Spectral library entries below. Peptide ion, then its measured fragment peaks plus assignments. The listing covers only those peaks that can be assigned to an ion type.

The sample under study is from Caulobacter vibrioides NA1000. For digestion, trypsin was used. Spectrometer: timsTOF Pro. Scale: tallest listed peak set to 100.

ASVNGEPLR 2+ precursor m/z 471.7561
214.117	2	int VN
240.135	3	b3-H2O+
355.163	2	b4-NH3+
368.227	11	y3-NH3+
385.256	29	y3+
496.289	2	y4-H2O+
514.295	12	y4+
553.305	2	y5-H2O+
571.318	52	y5+
668.336	21	y6-NH3+
685.364	100	y6+
767.408	4	y7-NH3+
784.431	21	y7+
853.447	3	y8-H2O+
871.463	4	y8+
Assignment confidence: confident, 99%

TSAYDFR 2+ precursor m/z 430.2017
279.097	7	int YD
322.186	72	y2+
437.216	4	y3+
600.280	100	y4+
671.317	84	y5+
740.332	25	y6-H2O+
758.343	55	y6+
Assignment confidence: confident, 99%

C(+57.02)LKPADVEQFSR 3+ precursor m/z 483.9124
245.121	10	y2-NH3+
246.125	32	a2+
274.119	23	b2+
334.660	10	b6-NH3++
343.169	13	b6++
402.214	13	b3+
409.223	27	y3+
537.276	70	y4+
570.311	16	b5+
648.306	45	y5-H2O+
666.319	92	y5+
685.332	100	b6+
748.369	12	y6-NH3+
880.420	15	y7+
Assignment confidence: confident, 99%